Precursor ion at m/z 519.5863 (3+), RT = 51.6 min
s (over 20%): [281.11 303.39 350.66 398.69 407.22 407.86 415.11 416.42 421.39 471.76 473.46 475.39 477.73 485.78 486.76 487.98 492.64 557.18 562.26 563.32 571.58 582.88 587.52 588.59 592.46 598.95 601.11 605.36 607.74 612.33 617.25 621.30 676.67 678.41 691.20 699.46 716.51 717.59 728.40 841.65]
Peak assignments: [(303.39, "y2"), (416.42, "y3"), (421.39, "b7++"), (473.46, "y4"), (485.78, "b8++"), (571.58, "b10++"), (587.52, "y5"), (588.59, "y5 M+1"), (621.30, "y10++"), (716.51, "y6"), (717.59, "y6 M+1"), (728.40, "b6"), (841.65, "b7")]
Suggested sequence: ADEHQFIENGLQR 99%
Precursor mass error: -0.5 ppm | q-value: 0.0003 | From protein: Small ribosomal subunit protein uS3 (rps3, A0A8T5CAT6) | Position in protein: 2-14 | Taxon: Haloferax volcanii | Precursor neutral mass: 1555.737 Da

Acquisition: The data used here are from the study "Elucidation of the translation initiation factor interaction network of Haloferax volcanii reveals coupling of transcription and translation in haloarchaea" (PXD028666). Source organism: Haloferax volcanii. The study maps the protein-protein interaction network of archaeal translation initiation factors and RNA polymerase subunits in Haloferax volcanii. N-terminally His6-tagged baits were overproduced in deletion or wild-type strains, affinity isolated under high salt, and co-isolated proteins identified by LC-MS/MS, with DHFR-overproducing and empty-vector strains as negative controls, in three biological replicates. The sample: material: cytoplasmic extract, nickel affinity eluate; extract: His6-tag co-affinity isolation, tryptic digest. Protease: trypsin. Fragment spectra were generated by CID and measured on LTQ Orbitrap Velos. Low-resolution MS/MS; allow 0.5 m/z on fragment masses.